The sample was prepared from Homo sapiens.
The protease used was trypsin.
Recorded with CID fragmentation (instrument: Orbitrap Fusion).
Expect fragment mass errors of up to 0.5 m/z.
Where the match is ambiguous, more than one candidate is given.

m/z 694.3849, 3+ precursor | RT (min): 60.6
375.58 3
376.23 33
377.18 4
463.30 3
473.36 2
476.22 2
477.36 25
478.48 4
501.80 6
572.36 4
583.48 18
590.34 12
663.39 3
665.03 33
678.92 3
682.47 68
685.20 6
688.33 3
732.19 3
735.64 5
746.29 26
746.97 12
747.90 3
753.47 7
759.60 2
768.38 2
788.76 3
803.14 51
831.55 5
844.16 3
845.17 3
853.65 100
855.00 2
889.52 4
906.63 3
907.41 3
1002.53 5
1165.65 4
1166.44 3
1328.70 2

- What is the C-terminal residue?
  Lysine (K).

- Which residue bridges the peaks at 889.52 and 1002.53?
  Spacing 113.01 -> leucine or isoleucine (L/I), residue mass 113.08.

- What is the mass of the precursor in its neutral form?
  First m/z − 1.00728, then × 3: 2080.133 Da.

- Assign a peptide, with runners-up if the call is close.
  - [TMT6plex]-TVAEC[Carbamidomethyl]VLYYYLTK[TMT6plex] | 99%

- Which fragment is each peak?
  853.65	b12(2+)
803.14	b11(2+)
665.03	b9(2+)
376.23	y1
746.29	b10(2+)
477.36	y2
583.48	b8(2+)
590.34	y3
753.47	y4
501.80	b7(2+)
1002.53	b7
889.52	b6
377.18	y1+i
1165.65	b8
478.48	y2+i
572.36	y3-18
1328.70	b9
473.36	a3